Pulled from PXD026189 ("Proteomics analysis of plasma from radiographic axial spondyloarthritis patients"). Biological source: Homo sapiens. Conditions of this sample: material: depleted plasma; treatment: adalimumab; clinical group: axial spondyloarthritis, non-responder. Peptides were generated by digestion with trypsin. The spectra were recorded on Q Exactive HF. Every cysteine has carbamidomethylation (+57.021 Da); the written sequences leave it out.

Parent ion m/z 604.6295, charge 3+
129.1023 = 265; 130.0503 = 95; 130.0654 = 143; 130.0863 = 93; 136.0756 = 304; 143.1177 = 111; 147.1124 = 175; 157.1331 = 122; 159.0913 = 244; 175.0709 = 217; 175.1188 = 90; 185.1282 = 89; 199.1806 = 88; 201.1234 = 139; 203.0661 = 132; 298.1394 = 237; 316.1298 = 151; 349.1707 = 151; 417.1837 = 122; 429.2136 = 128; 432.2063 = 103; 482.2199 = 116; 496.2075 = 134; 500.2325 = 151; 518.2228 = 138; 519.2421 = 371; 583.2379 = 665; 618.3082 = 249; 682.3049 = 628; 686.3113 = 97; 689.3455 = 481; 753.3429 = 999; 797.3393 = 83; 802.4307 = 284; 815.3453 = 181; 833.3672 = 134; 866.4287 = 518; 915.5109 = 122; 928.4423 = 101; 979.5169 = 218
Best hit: DSITTWEILAVSM(ox)SDK
Posterior probability: 0.99
PTMs: oxidation on M13
Formula: C78H126N18O29S
Monoisotopic mass: 1810.8659 Da
Mass error: +0.4 ppm
Intensity explained: 85%
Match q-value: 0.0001
Taxon: Homo sapiens
Precursor neutral mass: 1810.867 Da
What each peak is: 129.1023 y1-H2O, 130.0863 y1-NH3, 147.1124 y1, 157.1331 internal-LA-CO, 159.0913 W immonium, 175.0709 a2, 185.1282 internal-LA, 201.1234 internal-SI, 203.0661 b2, 298.1394 b3-H2O, 316.1298 internal-WE, 349.1707 y3, 429.2136 internal-WEI, 432.2063 y4-CH4SO, 496.2075 y4, 500.2325 b5-H2O, 518.2228 internal-TTWE, 519.2421 y5-CH4SO, 583.2379 y5, 618.3082 y6-CH4SO, 682.3049 y6, 686.3113 b6-H2O, 689.3455 y12-H2O^2, 753.3429 y7, 802.4307 y8-CH4SO, 833.3672 b7, 866.4287 y8, 915.5109 y9-CH4SO, 928.4423 b8-H2O, 979.5169 y9